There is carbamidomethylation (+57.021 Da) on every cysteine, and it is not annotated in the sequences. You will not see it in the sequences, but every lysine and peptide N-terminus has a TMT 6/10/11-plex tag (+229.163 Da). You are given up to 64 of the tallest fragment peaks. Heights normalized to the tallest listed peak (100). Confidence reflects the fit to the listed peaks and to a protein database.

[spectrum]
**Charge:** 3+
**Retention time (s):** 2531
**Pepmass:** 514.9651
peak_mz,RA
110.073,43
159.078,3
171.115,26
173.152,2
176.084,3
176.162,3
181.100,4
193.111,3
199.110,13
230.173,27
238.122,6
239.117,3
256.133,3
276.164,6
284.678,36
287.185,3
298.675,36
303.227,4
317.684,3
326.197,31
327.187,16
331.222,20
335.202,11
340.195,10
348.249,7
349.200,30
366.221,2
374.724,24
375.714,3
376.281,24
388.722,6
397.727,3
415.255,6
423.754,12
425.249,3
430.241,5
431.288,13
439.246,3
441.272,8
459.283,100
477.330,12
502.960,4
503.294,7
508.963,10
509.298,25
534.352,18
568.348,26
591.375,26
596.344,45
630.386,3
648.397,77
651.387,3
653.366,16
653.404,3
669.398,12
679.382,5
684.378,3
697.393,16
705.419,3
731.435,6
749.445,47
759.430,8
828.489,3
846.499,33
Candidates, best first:
- TQHTPTGGGTK: 0.99
PTMs: only the fixed ones
Monoisotopic mass: 1541.8567 Da
Precursor error: +10.8 ppm
Explained intensity: 76%
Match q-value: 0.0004
From protein: Catalase-peroxidase (katG, Q24YU1)
Location: 12-22
Peptide ends: one end was not made by the enzyme
Assignments:
110.073: imm. H
159.078: internal-TG
171.115: internal-TP-CO
181.100: internal-TP-H2O
199.110: internal-TP
230.173: intact tag
238.122: internal-PTG-H2O
239.117: internal-HT
256.133: internal-PTG
287.185: y4-H2O(2+)
298.675: b3(2+)
303.227: a1
331.222: b1
340.195: b4-H2O(2+)
349.200: b4(2+)
366.221: y6-H2O(2+)
376.281: y1
388.722: b5-H2O(2+)
397.727: b5(2+)
423.754: y7(2+)
431.288: a2
439.246: b6-H2O(2+)
441.272: b2-H2O
459.283: b2
477.330: y2
508.963: precursor-H2O(3+)
534.352: y3
568.348: a3
591.375: y4
596.344: b3
630.386: y5-H2O
648.397: y5
669.398: a4
679.382: b4-H2O
697.393: b4
731.435: y6-H2O
749.445: y6
828.489: y7-H2O
846.499: y7

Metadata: Source species: Desulfitobacterium hafniense DCB-2. Proteolysis was carried out with trypsin. Acquisition: HCD on Orbitrap Fusion Lumos.